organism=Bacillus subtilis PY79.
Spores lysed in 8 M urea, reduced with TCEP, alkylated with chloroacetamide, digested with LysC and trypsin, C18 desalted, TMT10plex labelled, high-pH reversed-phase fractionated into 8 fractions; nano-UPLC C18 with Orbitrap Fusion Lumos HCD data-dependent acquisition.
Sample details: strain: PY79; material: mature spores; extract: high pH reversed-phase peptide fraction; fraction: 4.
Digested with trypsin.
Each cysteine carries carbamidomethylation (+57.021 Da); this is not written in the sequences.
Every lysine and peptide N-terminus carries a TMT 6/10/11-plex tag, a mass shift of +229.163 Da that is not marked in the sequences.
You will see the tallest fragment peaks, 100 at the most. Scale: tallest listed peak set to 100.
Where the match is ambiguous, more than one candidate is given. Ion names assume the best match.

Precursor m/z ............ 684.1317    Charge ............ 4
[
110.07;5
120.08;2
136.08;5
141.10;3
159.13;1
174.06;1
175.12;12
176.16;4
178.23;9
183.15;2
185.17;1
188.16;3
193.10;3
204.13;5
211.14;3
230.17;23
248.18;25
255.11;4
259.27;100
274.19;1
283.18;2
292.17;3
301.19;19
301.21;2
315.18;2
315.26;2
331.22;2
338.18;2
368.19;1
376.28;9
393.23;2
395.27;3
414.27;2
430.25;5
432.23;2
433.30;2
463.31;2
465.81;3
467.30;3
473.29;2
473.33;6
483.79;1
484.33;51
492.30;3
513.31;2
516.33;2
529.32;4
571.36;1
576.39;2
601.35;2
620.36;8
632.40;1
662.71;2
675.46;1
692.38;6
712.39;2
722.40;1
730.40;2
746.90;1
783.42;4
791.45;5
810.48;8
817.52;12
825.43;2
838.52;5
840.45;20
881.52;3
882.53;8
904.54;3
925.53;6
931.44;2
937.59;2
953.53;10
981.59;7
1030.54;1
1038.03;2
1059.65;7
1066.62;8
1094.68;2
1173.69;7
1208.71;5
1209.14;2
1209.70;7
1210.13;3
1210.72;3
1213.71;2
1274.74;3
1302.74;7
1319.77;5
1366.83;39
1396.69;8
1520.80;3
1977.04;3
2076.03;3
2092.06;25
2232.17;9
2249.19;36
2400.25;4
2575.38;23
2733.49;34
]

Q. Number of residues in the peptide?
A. 16 residues in total.

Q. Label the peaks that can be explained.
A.
mz,ion
175.12,y1
274.19,y2
484.33,y4
1213.71,y8
331.22,b1
817.52,b3
465.81,b4^2+
1059.65,b5
1173.69,b6
1302.74,b7
1520.80,b8
825.43,b9^2+
712.39,b11^3+
467.30,y4-17
2232.17,b12-18
1274.74,a7
230.17,tag ion

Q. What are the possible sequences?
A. TKEIENEW[Dioxidation]EQKDPLVR
How sure: 90%
Alternatives: n/a